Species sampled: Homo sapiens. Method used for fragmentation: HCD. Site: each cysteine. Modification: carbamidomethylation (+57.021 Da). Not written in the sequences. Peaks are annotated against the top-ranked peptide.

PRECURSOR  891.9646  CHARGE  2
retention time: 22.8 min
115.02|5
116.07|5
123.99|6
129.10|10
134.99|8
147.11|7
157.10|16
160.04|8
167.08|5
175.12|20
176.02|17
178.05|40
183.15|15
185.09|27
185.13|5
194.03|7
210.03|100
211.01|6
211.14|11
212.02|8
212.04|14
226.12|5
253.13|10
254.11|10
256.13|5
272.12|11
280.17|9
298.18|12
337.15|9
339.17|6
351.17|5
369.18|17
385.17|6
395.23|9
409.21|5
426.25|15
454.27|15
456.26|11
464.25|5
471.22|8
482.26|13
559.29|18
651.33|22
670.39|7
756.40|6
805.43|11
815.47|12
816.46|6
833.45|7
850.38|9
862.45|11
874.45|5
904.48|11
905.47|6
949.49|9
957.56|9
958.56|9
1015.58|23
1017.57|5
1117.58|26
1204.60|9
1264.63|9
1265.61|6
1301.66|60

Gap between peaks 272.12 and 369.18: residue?
Gap of 97.06 observed, consistent with residue mass 97.05 for proline (P).

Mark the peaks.
y(1) at 175.12; y(4) at 426.25; y(9) at 805.43; y(10) at 862.45; y(11) at 949.49; y(13) at 1117.58; y(13)^2 at 559.29; y(14) at 1204.60; y(15) at 1301.66; y(15)^2 at 651.33; y(17)^2 at 756.40; b(2) at 185.09; b(3) at 272.12; b(4) at 369.18; b(5) at 482.26; b(2)-H2O at 167.08; b(3)-H2O at 254.11; b(4)-H2O at 351.17; b(5)-H2O at 464.25; a(2) at 157.10; a(5) at 454.27; int PGA at 226.12; int SPA at 256.13; int SPL-H2O at 280.17; int SPL at 298.18; int PSPL at 395.23

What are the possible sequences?
SPSPLPSPASGPGPGAPGPR - 0.99

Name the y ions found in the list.
y1, y4, y9, y10, y11, y13, y14, y15 and y17.

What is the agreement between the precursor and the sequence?
The calculated value is m/z 891.9603, and the resulting error is +4.8 ppm.

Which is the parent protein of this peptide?
SH3 and multiple ankyrin repeat domains protein 3 (SHANK3, Q9BYB0), residues 1713 to 1732.